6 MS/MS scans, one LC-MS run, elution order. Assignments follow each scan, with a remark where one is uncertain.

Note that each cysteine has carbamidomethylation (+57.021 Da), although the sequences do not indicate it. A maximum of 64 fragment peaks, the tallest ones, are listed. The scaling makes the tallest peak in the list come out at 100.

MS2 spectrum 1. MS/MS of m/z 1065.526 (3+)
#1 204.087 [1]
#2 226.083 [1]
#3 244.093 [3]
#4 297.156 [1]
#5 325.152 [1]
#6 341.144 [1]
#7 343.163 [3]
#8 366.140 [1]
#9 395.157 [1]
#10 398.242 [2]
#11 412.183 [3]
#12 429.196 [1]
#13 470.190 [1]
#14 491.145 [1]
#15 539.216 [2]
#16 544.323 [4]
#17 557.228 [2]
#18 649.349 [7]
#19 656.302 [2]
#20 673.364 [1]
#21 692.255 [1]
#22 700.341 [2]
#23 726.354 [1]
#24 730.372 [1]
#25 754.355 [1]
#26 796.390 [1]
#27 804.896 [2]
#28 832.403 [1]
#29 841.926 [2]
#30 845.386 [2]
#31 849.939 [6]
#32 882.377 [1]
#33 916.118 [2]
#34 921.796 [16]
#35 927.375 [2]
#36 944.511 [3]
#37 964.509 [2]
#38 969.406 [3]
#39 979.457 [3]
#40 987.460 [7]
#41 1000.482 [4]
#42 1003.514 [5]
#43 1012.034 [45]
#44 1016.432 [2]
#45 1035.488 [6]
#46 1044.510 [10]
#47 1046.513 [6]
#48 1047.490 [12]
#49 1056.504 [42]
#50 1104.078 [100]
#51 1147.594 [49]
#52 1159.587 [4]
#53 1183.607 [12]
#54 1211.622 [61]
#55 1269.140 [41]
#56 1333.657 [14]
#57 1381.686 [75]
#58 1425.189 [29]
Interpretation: ENVSPEN[+0.9840]GASPSPPSSRPLESQSALESKPGR as its M+2 isotope - leaning, 65%; alternatively ENVSPENGASPSPPSSRPLESQSALESKPGR as its M+3 isotope - doubtful, 25%
The extra dalton could be deamidation or an isotope peak.
Neutral mass: 3193.556 Da (M+2 peak)
Peak labels under the best match:
  1104.078 y21++
  1211.622 y24++
  1147.594 y22++
  1012.034 y19++
  1269.140 y25++
  1333.657 y26++
  1003.514 y19-NH3++
  544.323 y5
  244.093 b2
  944.511 y9
  343.163 b3
  412.183 b4-H2O
  325.152 b3-H2O
  673.364 y6
  226.083 b2-H2O
  470.190 PEN[+0.9840]GA internal

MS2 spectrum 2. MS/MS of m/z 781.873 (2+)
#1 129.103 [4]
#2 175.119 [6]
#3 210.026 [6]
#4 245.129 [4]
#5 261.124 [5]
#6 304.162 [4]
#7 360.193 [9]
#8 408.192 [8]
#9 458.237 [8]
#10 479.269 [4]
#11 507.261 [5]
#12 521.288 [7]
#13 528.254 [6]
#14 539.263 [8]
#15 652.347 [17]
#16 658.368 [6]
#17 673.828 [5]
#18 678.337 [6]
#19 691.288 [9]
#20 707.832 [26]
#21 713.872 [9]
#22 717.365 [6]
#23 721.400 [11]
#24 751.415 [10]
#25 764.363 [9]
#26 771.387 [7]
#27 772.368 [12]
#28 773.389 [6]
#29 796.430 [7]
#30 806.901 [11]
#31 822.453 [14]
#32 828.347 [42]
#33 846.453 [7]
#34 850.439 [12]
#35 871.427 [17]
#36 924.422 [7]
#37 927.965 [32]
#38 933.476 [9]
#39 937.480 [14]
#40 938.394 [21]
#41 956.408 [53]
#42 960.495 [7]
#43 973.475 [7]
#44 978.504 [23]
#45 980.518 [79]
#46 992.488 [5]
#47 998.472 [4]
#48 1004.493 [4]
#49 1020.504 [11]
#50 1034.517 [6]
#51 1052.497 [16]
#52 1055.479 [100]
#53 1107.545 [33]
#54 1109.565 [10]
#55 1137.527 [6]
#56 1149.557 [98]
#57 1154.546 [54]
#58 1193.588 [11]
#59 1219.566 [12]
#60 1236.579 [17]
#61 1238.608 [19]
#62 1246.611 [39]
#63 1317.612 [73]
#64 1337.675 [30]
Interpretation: FPYVVQHEEEER as its M+1 isotope - confident, 99%
Backbone bonds with an ion: 9 of 11
Neutral mass: 1561.731 Da (M+1 peak)
Peak labels:
  1055.479 y8
  1317.612 y10
  1154.546 y9
  956.408 y7
  828.347 y6
  707.832 y11++
  938.394 y7-H2O
  772.368 precursor-H2O++
  691.288 y5
  360.193 PYV internal
  408.192 b3
  175.119 y1
  717.365 b6-NH3
  1137.527 y9-NH3
  507.261 b4
  479.269 a4
  245.129 b2
  304.162 y2

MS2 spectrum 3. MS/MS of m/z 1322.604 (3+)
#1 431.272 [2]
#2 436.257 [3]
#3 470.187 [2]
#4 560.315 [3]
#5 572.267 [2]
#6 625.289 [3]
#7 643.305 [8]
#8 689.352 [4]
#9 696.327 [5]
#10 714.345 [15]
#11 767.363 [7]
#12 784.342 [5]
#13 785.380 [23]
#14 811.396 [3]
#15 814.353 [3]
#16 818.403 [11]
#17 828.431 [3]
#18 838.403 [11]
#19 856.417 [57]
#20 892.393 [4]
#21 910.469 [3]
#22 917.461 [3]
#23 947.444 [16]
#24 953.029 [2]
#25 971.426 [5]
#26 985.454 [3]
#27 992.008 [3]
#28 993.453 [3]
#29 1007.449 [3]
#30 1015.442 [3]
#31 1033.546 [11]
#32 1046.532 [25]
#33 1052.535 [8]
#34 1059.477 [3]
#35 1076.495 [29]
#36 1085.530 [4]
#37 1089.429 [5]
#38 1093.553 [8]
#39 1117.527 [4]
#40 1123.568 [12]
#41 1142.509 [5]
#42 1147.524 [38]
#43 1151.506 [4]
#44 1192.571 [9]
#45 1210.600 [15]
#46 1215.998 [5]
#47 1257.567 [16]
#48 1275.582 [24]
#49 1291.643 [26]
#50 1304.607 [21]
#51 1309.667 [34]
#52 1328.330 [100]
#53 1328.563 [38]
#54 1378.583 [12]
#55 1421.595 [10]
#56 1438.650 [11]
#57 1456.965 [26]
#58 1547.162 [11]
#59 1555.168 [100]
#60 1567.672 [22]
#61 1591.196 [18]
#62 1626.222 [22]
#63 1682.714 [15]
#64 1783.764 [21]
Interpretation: GKEEQAAAAPVASVPEENSASSATDEYQAEEEEEQKR as its M+1 isotope - confident, 99%
Backbone bonds with an ion: 22 of 36
Neutral mass: 3964.790 Da (M+1 peak)
Peak labels:
  1555.168 y28++
  856.417 b9
  1147.524 y9
  1328.563 y23++
  1309.667 b14
  1076.495 y8
  1291.643 b14-H2O
  1275.582 y10
  785.380 b8
  1626.222 y30++
  1567.672 y12
  1783.764 y14
  1257.567 y10-H2O
  947.444 y7
  1682.714 y13
  714.345 b7
  1210.600 b13
  1123.568 b12
  818.403 y6
  838.403 b9-H2O
  1438.650 y11
  1421.595 y25++
  1052.535 b11
  643.305 b6
  767.363 b8-H2O
  971.426 y16++
  696.327 b7-H2O
  784.342 y12++
  892.393 y14++
  689.352 y5
  625.289 b6-H2O
  1059.477 y8-NH3
  560.315 y4
  431.272 y3
  572.267 b5
  470.187 PEEN internal

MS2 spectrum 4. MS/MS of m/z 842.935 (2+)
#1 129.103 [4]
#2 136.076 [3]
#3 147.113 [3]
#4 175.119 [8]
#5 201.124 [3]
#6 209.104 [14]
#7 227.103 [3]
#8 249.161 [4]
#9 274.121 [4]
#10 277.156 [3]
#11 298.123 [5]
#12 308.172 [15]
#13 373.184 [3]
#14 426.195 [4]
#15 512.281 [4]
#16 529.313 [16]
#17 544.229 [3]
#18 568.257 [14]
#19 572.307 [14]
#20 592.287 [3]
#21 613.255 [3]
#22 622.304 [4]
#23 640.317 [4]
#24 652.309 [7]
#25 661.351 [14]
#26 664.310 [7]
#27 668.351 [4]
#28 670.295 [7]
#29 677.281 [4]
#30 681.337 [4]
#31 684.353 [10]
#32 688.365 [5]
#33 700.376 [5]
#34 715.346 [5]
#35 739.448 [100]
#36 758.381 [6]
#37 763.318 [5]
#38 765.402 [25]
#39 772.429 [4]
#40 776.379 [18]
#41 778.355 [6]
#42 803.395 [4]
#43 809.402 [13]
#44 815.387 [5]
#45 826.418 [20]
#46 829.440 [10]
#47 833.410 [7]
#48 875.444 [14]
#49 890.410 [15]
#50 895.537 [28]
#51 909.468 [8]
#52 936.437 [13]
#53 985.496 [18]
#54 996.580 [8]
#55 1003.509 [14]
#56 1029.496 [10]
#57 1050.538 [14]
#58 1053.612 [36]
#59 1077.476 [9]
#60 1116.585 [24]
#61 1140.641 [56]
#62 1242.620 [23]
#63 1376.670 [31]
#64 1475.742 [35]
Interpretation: VEEGESGTGVPLPAVSR as its M+1 isotope - fairly confident, 90%
Backbone bonds with an ion: 7 of 16
Neutral mass: 1683.855 Da (M+1 peak)
Peak labels:
  739.448 y7
  1140.641 y12
  1053.612 y11
  895.537 y9
  529.313 y5
  996.580 y10
  175.119 y1
  512.281 y5-NH3
  544.229 b5
  201.124 a2
  613.255 b6-H2O

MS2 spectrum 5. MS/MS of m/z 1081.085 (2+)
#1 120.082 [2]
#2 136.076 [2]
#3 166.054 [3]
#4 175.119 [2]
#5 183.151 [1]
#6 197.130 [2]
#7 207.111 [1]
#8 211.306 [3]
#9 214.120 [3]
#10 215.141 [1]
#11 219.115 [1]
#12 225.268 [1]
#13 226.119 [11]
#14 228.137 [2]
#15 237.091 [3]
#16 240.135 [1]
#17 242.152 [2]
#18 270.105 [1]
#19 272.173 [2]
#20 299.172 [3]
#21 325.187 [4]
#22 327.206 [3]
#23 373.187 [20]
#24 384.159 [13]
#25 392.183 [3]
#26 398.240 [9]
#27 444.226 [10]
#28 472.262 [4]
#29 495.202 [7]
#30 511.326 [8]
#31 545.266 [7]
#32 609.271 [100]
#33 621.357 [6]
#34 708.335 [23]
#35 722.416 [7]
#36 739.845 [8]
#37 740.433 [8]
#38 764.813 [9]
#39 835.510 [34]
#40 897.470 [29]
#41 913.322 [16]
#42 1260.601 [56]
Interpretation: VNIAIQTIMNQLIVPQFAM[+15.9949] as its M+1 isotope - fairly confident, 95%
Backbone bonds with an ion: 10 of 18
Neutral mass: 2160.155 Da (M+1 peak)
Peak labels:
  609.271 y5
  835.510 b8-H2O
  708.335 y6
  373.187 PQF internal
  384.159 y3
  226.119 PQ internal
  444.226 PQFA internal
  398.240 b4
  511.326 b5
  740.433 b7
  722.416 b7-H2O
  325.187 VPQ internal
  237.091 y2
  327.206 b3
  166.054 y1
  299.172 NIA internal
  214.120 b2
  120.082 Imm-F
  228.137 NI internal
  242.152 IQ internal
  197.130 VP internal
  215.141 TI internal
  219.115 FA internal

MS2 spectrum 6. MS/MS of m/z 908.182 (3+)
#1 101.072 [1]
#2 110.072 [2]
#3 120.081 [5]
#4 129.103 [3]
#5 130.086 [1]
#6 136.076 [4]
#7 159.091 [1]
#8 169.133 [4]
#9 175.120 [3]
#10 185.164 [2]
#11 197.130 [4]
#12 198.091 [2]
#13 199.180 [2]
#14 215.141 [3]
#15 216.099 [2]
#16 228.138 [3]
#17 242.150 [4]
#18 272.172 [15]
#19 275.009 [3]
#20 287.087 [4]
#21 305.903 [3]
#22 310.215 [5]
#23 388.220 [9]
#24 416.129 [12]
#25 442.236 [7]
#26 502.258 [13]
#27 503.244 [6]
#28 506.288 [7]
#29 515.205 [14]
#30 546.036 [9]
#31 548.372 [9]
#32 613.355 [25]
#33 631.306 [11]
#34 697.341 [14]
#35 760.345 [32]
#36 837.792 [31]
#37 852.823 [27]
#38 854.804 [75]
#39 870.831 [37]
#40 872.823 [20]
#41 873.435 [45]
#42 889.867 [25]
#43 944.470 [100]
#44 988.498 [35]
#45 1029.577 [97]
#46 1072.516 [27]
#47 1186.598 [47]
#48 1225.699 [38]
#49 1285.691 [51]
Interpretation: ELGRPLYSLPVLVVLQALEETEPR as its M+1 isotope - fairly confident, 85%; alternatively ELGRPLYSLPVLVVLQ[+0.9840]ALEETEPR - doubtful, 5%
The extra dalton could be deamidation or an isotope peak.
Backbone bonds with an ion: 10 of 23
Neutral mass: 2721.524 Da (M+1 peak)
Peak labels under the best match:
  944.470 y8
  1029.577 b9
  873.435 y7
  1225.699 b11
  760.345 y6
  1072.516 y9
  613.355 b11++
  272.172 y2
  502.258 y4
  631.306 y5
  506.288 b9-H2O++
  310.215 LPV internal
  197.130 PV internal
  136.076 Imm-Y
  242.150 LQ internal
  169.133 PV-CO internal
  175.120 y1
  215.141 a2
  101.072 Imm-Q

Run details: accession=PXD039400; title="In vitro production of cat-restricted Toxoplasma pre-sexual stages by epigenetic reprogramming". Species in the dataset: Homo sapiens and Toxoplasma gondii RH. Sample conditions: strain: RH AP2XII-1 mAID / AP2XI-2 mAID; material: infected human foreskin fibroblast cells; genotype: AP2XII-1 and AP2XI-2 conditional double knockdown (auxin-inducible degron); treatment: indole-3-acetic acid (AP2 depletion); time: 48 h; medium: DMEM with 10% fetal bovine serum. Enzyme: trypsin. The mass spectrometer was Q Exactive HF.